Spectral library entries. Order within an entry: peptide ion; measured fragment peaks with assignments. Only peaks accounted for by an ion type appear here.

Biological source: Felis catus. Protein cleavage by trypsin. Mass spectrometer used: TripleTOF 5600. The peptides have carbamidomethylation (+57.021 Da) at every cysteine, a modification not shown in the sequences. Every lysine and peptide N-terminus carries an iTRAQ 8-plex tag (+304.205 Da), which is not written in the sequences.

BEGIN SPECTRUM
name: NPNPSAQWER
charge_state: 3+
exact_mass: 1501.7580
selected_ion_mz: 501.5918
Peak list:
(175.119 183) = y1;
(305.211 49) = intact tag;
(384.188 73) = int PSAQ;
(391.257 99) = a1;
(419.252 999) = b1;
(473.214 166) = y3-NH3;
(490.247 64) = y3;
(613.320 49) = b3-NH3;
(630.343 73) = b3;
(689.349 113) = y5;
(776.362 159) = y6;
(873.419 639) = y7;
(987.479 52) = y8
END SPECTRUM
Conf.: 99%

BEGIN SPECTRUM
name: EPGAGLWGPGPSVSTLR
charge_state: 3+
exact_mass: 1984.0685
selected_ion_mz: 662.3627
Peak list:
(159.092 792) = immonium W;
(175.122 374) = y1;
(283.140 219) = int PGAG;
(434.258 999) = b1;
(659.370 167) = b4;
(716.377 546) = b5;
(759.434 207) = y7;
(816.465 233) = y8;
(829.467 273) = b6;
(896.484 155) = y9-NH3;
(913.498 531) = y9;
(952.520 162) = y10-H2O
END SPECTRUM
Conf.: 99%